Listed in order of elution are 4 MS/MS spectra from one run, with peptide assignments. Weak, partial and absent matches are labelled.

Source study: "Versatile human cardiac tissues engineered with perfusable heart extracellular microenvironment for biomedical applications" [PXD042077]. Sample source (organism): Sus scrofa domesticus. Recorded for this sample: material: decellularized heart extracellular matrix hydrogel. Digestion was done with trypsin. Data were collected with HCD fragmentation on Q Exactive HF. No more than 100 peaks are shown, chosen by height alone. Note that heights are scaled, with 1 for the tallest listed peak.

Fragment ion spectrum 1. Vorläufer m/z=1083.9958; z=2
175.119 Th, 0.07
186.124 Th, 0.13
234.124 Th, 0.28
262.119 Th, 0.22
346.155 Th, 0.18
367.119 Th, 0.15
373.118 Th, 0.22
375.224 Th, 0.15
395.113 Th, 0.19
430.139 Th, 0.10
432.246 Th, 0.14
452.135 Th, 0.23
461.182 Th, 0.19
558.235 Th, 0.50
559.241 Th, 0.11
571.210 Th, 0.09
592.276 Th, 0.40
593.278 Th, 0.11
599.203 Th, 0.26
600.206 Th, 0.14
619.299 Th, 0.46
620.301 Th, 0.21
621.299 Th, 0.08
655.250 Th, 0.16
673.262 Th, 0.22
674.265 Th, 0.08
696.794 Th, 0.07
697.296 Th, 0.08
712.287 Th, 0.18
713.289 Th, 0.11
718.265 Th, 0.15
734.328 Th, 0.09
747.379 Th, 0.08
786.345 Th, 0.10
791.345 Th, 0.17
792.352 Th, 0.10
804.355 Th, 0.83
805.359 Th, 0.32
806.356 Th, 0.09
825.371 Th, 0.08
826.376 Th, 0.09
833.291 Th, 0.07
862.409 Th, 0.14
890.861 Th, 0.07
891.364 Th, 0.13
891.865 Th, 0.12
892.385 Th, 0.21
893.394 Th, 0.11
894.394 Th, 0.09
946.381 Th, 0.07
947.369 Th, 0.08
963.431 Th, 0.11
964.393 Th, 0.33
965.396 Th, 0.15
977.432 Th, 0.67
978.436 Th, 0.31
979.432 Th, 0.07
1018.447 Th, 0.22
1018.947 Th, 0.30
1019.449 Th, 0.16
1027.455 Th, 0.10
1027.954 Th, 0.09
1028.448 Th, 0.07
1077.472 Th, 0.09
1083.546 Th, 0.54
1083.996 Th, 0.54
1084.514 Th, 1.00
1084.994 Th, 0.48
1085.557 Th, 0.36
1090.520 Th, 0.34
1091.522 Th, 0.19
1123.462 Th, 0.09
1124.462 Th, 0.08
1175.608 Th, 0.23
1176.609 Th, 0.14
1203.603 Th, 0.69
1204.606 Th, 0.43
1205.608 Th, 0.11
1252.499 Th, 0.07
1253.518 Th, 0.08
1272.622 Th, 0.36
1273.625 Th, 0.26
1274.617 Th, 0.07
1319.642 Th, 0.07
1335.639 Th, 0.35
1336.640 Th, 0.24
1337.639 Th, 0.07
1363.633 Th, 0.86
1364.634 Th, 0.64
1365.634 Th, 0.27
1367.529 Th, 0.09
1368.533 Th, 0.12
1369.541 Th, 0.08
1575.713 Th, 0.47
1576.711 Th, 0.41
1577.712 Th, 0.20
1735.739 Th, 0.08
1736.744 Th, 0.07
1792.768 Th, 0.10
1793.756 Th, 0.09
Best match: (cam)-GFVTERDDILC(cam)PDC(cam)GKDI - toss-up, 60%
Labelled peaks: 375.22 -> y(3), 432.25 -> y(4), 592.28 -> y(5), 804.36 -> y(7), 964.39 -> y(8), 1077.47 -> y(9), 262.12 -> b(2), 747.38 -> b(6), 862.41 -> b(7), 977.43 -> b(8), 1090.52 -> b(9), 1203.60 -> b(10), 1363.63 -> b(11), 1575.71 -> b(13), 1735.74 -> b(14), 1792.77 -> b(15), 1018.45 -> b(17)^2, 786.35 -> y(7)-H2O, 946.38 -> y(8)-H2O, 947.37 -> y(8)-NH3, 234.12 -> a(2), 1175.61 -> a(10), 1335.64 -> a(11), 1084.00 -> parent^2, 186.12 -> GK internal, 346.16 -> C(cam)GK internal, 373.12 -> C(cam)PD internal, 430.14 -> PDC(cam)G internal, 461.18 -> DC(cam)GK internal, 558.24 -> PDC(cam)GK internal, 673.26 -> PDC(cam)GKD internal, 559.24 -> PDC(cam)GK internal M+1, 593.28 -> y(5) M+1, 674.27 -> PDC(cam)GKD internal M+1, 805.36 -> y(7) M+1, 806.36 -> y(7) M+2, 965.40 -> y(8) M+1, 978.44 -> b(8) M+1, 979.43 -> b(8) M+2, 1018.95 -> b(17)^2 M+1, 1019.45 -> b(17)^2 M+2, 1091.52 -> b(9) M+1, 1176.61 -> a(10) M+1, 1204.61 -> b(10) M+1, 1205.61 -> b(10) M+2, 1336.64 -> a(11) M+1, 1337.64 -> a(11) M+2, 1364.63 -> b(11) M+1, 1365.63 -> b(11) M+2, 1576.71 -> b(13) M+1, 1577.71 -> b(13) M+2, 1736.74 -> b(14) M+1, 1793.76 -> b(15) M+1

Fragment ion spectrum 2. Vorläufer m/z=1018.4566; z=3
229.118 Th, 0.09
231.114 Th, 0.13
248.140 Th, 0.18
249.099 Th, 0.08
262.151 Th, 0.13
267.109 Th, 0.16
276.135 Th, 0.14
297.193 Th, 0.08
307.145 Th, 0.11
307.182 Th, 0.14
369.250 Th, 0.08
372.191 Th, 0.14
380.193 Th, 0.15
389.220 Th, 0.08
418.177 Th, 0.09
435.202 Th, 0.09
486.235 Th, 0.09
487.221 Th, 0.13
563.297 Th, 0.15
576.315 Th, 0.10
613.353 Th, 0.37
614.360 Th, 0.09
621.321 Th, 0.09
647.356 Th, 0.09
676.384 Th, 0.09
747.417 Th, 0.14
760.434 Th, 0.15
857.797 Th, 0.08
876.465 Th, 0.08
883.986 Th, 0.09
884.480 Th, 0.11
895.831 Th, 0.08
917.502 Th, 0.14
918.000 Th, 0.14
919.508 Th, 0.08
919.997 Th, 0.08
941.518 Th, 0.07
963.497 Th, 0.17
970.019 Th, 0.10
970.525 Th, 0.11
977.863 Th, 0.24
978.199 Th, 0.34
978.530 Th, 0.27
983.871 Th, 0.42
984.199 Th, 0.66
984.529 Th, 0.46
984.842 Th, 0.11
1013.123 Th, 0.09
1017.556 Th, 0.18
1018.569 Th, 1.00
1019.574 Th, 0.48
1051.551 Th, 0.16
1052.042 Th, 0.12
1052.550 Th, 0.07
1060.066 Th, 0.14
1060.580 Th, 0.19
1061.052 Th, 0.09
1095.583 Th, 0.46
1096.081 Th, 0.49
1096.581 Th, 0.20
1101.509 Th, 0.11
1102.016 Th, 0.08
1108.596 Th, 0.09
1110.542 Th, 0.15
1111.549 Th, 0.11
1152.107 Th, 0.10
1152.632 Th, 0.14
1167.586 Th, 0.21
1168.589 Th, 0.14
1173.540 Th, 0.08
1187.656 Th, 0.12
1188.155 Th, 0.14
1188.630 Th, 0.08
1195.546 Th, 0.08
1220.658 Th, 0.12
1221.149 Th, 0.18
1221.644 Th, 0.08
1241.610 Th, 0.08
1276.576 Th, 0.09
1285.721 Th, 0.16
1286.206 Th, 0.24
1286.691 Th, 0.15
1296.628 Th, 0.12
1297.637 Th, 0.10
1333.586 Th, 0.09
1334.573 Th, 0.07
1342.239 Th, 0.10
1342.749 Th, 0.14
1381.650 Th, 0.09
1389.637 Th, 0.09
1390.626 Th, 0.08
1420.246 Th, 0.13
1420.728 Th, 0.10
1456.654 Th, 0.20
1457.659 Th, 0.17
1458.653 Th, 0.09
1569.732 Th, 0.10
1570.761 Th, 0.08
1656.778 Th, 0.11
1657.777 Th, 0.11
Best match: QFLDC(cam)STTQ(deam)SDLSLC(cam)EGFSEALKQC(cam)K - very likely, 95%
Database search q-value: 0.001
Labelled peaks: 307.15 -> y(2), 435.20 -> y(3), 563.30 -> y(4), 676.38 -> y(5), 747.42 -> y(6), 876.47 -> y(7), 963.50 -> y(8), 1167.59 -> y(10), 1296.63 -> y(11), 1456.65 -> y(12), 1569.73 -> y(13), 1656.78 -> y(14), 1101.51 -> y(19)^2, 1195.55 -> y(21)^2, 1389.64 -> y(24)^2, 276.14 -> b(2), 389.22 -> b(3), 418.18 -> y(3)-NH3, 372.19 -> b(3)-NH3, 486.24 -> b(4)-H2O, 487.22 -> b(4)-NH3, 248.14 -> a(2), 1102.02 -> y(19)^2 M+1, 1168.59 -> y(10) M+1, 1297.64 -> y(11) M+1, 1457.66 -> y(12) M+1, 1458.65 -> y(12) M+2, 1657.78 -> y(14) M+1

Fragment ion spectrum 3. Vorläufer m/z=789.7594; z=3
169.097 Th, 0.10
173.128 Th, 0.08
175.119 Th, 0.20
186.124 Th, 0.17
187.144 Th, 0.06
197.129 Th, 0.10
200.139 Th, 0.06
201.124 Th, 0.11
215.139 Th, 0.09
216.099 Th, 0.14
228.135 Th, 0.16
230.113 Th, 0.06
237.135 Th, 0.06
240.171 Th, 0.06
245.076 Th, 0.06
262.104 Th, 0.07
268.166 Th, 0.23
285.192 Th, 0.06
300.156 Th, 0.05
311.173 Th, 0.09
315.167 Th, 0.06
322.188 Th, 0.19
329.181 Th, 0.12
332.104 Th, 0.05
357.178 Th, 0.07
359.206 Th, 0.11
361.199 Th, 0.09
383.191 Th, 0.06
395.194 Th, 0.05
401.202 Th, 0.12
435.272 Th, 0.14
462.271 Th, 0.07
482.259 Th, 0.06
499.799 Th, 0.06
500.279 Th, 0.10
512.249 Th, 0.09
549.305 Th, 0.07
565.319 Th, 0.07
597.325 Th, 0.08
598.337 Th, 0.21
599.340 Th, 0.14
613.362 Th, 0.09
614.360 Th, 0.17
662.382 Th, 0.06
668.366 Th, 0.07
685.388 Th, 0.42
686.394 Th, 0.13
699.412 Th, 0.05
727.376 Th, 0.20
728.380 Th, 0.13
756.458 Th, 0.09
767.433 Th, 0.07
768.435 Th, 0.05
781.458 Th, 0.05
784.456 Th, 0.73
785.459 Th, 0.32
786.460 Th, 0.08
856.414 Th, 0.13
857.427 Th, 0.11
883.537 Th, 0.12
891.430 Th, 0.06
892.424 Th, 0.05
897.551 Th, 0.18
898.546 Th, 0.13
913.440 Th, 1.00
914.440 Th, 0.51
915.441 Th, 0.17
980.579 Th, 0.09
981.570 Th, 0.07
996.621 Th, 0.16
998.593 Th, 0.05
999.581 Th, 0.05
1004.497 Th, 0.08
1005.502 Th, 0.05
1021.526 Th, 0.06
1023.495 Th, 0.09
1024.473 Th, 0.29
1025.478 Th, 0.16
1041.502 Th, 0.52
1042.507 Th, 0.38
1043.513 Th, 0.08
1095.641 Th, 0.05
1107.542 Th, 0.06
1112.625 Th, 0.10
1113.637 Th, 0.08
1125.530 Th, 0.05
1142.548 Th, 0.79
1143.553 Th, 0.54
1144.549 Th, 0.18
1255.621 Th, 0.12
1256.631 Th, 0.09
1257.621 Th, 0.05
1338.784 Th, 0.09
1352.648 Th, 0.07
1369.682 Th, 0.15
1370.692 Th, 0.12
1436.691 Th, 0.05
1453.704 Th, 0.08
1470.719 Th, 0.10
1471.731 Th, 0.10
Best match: (cam)-VKSLEAVITNLTQGEEYLFR - likely, 70%
Labelled peaks: 175.12 -> y(1), 322.19 -> y(2), 435.27 -> y(3), 598.34 -> y(4), 727.38 -> y(5), 856.41 -> y(6), 913.44 -> y(7), 1041.50 -> y(8), 1142.55 -> y(9), 1255.62 -> y(10), 1369.68 -> y(11), 1470.72 -> y(12), 285.19 -> b(2), 614.36 -> b(5), 685.39 -> b(6), 784.46 -> b(7), 897.55 -> b(8), 998.59 -> b(9), 499.80 -> b(9)^2, 1112.63 -> b(10), 613.36 -> b(11)^2, 1023.50 -> y(8)-H2O, 1024.47 -> y(8)-NH3, 512.25 -> y(8)-H2O^2, 1125.53 -> y(9)-NH3, 1352.65 -> y(11)-NH3, 1453.70 -> y(12)-NH3, 268.17 -> b(2)-NH3, 597.33 -> b(5)-NH3, 668.37 -> b(6)-NH3, 767.43 -> b(7)-NH3, 980.58 -> b(9)-H2O, 981.57 -> b(9)-NH3, 756.46 -> a(7), 173.13 -> SL-CO internal, 187.14 -> IT-CO internal, 197.13 -> IT-H2O internal, 200.14 -> NL-CO internal, 201.12 -> SL internal, 215.14 -> IT internal, 216.10 -> TN internal, 228.14 -> NL internal, 230.11 -> TQ internal, 300.16 -> EAV internal, 311.17 -> ITN-H2O internal, 329.18 -> ITN internal, 401.20 -> SLEA internal, 599.34 -> y(4) M+1, 686.39 -> b(6) M+1, 728.38 -> y(5) M+1, 768.44 -> b(7)-NH3 M+1, 785.46 -> b(7) M+1, 786.46 -> b(7) M+2, 898.55 -> b(8) M+1, 914.44 -> y(7) M+1, 915.44 -> y(7) M+2, 1025.48 -> y(8)-NH3 M+1, 1042.51 -> y(8) M+1, 1043.51 -> y(8) M+2, 1113.64 -> b(10) M+1, 1143.55 -> y(9) M+1, 1144.55 -> y(9) M+2, 1256.63 -> y(10) M+1, 1370.69 -> y(11) M+1, 1471.73 -> y(12) M+1

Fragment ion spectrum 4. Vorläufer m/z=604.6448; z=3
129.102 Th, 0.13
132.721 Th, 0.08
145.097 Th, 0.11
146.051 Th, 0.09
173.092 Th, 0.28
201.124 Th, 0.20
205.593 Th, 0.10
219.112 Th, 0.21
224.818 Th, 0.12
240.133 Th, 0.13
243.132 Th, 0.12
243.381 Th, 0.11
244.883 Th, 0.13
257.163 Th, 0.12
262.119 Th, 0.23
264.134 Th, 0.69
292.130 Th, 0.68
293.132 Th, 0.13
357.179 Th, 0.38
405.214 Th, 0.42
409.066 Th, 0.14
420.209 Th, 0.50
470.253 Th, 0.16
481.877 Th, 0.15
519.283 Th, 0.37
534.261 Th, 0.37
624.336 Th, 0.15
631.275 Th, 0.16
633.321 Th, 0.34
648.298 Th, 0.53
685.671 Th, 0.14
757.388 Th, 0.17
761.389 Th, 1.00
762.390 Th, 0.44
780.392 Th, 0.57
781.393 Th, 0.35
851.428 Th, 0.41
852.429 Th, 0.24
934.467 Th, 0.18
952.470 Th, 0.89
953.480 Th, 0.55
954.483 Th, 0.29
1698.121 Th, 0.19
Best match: (cam)-SFLENLVTAFNVGSEK - likely, 75%
Labelled peaks: 420.21 -> y(4), 519.28 -> y(5), 633.32 -> y(6), 780.39 -> y(7), 851.43 -> y(8), 952.47 -> y(9), 292.13 -> b(2), 405.21 -> b(3), 534.26 -> b(4), 648.30 -> b(5), 761.39 -> b(6), 129.10 -> y(1)-H2O, 173.09 -> y(3)-H2O^2, 934.47 -> y(9)-H2O, 631.28 -> b(5)-NH3, 264.13 -> a(2), 201.12 -> VT internal, 219.11 -> AF internal, 262.12 -> FN internal, 357.18 -> LEN internal, 293.13 -> b(2) M+1, 762.39 -> b(6) M+1, 781.39 -> y(7) M+1, 852.43 -> y(8) M+1, 953.48 -> y(9) M+1, 954.48 -> y(9) M+2